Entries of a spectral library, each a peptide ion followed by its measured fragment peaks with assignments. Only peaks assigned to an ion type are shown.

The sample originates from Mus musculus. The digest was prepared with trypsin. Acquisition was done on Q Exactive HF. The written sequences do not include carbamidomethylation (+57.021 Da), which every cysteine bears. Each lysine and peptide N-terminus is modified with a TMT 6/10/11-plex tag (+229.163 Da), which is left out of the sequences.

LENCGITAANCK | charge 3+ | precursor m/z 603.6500
• 102.056;6 [imm. E]
• 133.043;12 [imm. C(cam)]
• 145.097;16 [internal-TA-CO]
• 173.092;13 [internal-TA]
• 197.128;5 [internal-IT-H2O]
• 215.140;5 [internal-IT]
• 230.170;100 [whole tag]
• 315.259;17 [a1]
• 343.254;40 [b1]
• 376.276;58 [y1]
• 444.302;6 [a2]
• 472.297;43 [b2]
• 536.307;33 [y2]
• 558.346;5 [a3]
• 586.341;32 [b3]
• 633.324;12 [y3-NH3]
• 650.351;29 [y3]
• 704.361;5 [y4-NH3]
• 718.376;25 [a4]
• 721.387;23 [y4]
• 746.372;30 [b4]
• 775.398;17 [y5-NH3]
• 786.367;7 [b5-NH3]
• 792.426;12 [y5]
• 803.393;92 [b5]
• 888.484;14 [a6]
• 893.474;11 [y6]
• 916.477;11 [b6]
• 999.521;8 [b7-H2O]
ID confidence: 0.90

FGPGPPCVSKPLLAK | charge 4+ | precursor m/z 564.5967
• 120.081;5 [imm. F]
• 133.043;2 [imm. C(cam)]
• 183.149;5 [internal-PL-CO]
• 211.144;5 [internal-PL]
• 230.096;3 [internal-PC-CO]
• 230.170;57 [whole tag]
• 258.091;6 [internal-PC]
• 349.243;6 [a1]
• 376.276;12 [y1]
• 377.239;11 [b1]
• 406.265;2 [a2]
• 427.286;2 [internal-SK-H2O]
• 434.260;34 [b2]
• 445.298;7 [internal-SK]
• 447.313;17 [y2]
• 526.357;2 [internal-VSK-H2O]
• 531.313;4 [b3]
• 544.369;3 [internal-VSK]
• 560.340;19 [precursor-NH3^4]
• 560.397;13 [y3]
• 588.335;100 [b4]
• 607.917;9 [y7^2]
• 655.435;2 [internal-SKPL]
• 657.451;5 [y8^2]
• 673.481;3 [y4]
• 704.398;3 [internal-CVSK]
• 737.465;4 [y9^2]
• 770.535;27 [y5]
• 785.994;8 [y10^2]
• 801.451;6 [internal-PCVSK]
• 914.473;1 [a7]
• 942.471;2 [b7]
ID confidence: 0.99

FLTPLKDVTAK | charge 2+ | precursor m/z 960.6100
• 120.081;7 [imm. F]
• 230.170;100 [whole tag]
• 349.244;17 [a1]
• 376.276;23 [y1]
• 377.239;42 [b1]
• 447.314;11 [y2]
• 462.329;9 [a2]
• 490.323;33 [b2]
• 548.360;11 [y3]
• 563.376;6 [a3]
• 573.361;4 [b3-H2O]
• 591.371;29 [b3]
• 637.401;8 [b7^2]
• 647.430;21 [y4]
• 665.430;13 [y8^2]
• 683.430;11 [internal-PLKD]
• 715.951;4 [y9^2]
• 737.462;3 [b9^2]
• 762.459;8 [y5]
• 772.494;3 [y10^2]
• 773.512;3 [a5]
• 782.494;4 [internal-PLKDV]
• 801.509;4 [b5]
• 883.547;5 [internal-PLKDVT]
• 1119.712;6 [y6]
• 1273.791;15 [b7]
• 1329.854;21 [y8]
• 1372.865;3 [b8]
• 1430.897;6 [y9]
ID confidence: 0.99